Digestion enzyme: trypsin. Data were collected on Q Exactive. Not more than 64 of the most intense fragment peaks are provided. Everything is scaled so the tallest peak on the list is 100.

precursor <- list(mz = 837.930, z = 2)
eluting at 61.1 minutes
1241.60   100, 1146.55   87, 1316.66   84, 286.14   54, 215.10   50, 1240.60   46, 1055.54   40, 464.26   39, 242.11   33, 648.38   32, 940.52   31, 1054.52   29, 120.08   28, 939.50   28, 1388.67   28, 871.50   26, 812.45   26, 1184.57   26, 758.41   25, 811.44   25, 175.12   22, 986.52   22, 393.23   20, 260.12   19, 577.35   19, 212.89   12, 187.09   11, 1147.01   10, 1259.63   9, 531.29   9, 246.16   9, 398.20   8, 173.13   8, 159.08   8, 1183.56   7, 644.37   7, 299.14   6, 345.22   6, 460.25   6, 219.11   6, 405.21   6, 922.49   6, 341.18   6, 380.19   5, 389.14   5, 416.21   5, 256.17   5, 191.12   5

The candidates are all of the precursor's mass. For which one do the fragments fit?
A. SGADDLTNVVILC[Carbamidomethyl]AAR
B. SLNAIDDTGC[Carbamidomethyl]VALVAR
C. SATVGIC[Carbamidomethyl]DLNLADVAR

Choice C, SATVGIC[Carbamidomethyl]DLNLADVAR. How many b and y ions match? 2 for A, 3 for B and 15 for C.

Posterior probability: 0.99
Matched peaks: 1146.55 is y10; 1316.66 is y12; 242.11 is b3-H2O; 871.50 is y8; 758.41 is y7; 175.12 is y1; 986.52 is y9; 260.12 is b3; 1259.63 is y11; 531.29 is y5; 246.16 is y2; 398.20 is b5-H2O; 159.08 is b2; 644.37 is y6; 345.22 is y3; 460.25 is y4; 341.18 is b4-H2O; 416.21 is b5
Probably mixed in: VDAFGEDQYAIAFAR, charge 2, m/z 836.90; its peaks: 215.10 is b2; 286.14 is b3; 393.23 is y3; 464.26 is y4; 577.35 is y5; 648.38 is y6; 811.44 is y7; 939.50 is y8; 1054.52 is y9; 1240.60 is y11